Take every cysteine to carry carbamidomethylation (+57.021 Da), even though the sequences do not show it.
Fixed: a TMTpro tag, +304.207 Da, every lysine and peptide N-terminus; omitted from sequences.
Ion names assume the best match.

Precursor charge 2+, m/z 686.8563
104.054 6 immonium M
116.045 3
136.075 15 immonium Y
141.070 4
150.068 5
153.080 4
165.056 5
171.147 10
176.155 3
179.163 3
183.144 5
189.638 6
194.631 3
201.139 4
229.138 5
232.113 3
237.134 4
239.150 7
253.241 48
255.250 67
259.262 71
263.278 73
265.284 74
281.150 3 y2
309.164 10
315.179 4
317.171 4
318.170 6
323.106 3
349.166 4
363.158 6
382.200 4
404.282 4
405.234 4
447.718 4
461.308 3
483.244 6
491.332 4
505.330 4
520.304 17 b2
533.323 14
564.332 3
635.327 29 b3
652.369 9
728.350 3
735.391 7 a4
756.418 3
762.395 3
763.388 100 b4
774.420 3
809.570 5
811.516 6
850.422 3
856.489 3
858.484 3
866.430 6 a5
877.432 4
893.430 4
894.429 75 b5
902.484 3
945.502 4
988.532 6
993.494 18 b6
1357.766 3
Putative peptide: TNDQMVVVY
Conf.: 0.99
Error: -3.5 ppm
Bond coverage: 6 of 8
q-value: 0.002
Neutral mass: 1371.698 Da
Termini: one end was not made by the enzyme
Order not shown by the fragments: T1-N2, V8-Y9

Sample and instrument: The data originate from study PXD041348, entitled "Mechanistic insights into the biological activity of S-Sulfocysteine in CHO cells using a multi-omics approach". The analysed material came from Cricetulus griseus. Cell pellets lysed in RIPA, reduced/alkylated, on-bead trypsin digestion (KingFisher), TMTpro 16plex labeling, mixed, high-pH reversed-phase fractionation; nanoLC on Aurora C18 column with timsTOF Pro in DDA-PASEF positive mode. Conditions of this sample: run type: fraction series; strain: CHO-K1 GS; material: cells; extract: tryptic peptides, high pH reversed-phase fraction; fraction: fraction 2. Digestion protease: trypsin. The instrument used was timsTOF Pro.